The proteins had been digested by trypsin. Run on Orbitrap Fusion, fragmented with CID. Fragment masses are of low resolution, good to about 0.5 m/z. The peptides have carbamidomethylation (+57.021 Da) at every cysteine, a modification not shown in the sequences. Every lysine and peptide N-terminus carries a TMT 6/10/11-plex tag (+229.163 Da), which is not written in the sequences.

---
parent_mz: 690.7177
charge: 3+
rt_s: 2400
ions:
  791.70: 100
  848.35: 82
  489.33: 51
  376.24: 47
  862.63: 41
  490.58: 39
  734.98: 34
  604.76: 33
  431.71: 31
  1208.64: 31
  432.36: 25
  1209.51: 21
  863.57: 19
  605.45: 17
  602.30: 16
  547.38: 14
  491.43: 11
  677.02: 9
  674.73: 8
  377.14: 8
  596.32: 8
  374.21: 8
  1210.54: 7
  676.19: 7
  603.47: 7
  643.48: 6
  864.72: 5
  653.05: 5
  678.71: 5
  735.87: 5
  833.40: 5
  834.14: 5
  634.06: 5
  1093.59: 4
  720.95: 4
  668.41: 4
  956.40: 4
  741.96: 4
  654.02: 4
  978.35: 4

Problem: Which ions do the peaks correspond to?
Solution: 376.24 y1, 431.71 y5++, 489.33 y2, 490.58 b6++, 547.38 b7++, 602.30 y3, 603.47 y3 iso1, 604.76 b8++, 674.73 y9-H2O++ or y9-NH3++, 734.98 b10++, 791.70 b11++, 833.40 b5, 848.35 b12++, 862.63 y5, 863.57 y5 iso1, 1093.59 b7, 1208.64 b8, 1209.51 b8 iso1

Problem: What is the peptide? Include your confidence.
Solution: {"FEQAQM(+15.99)LDPYLIK": 0.99}

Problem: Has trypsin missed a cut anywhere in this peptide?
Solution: No.

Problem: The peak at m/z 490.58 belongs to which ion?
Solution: The peak at m/z 490.58 is assigned to b6++, which represents the first 6 residues (FEQAQM), charge 2+.

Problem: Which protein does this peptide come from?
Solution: Anaphase-promoting complex subunit 7 (ANAPC7, Q9UJX3), residues 260 to 272.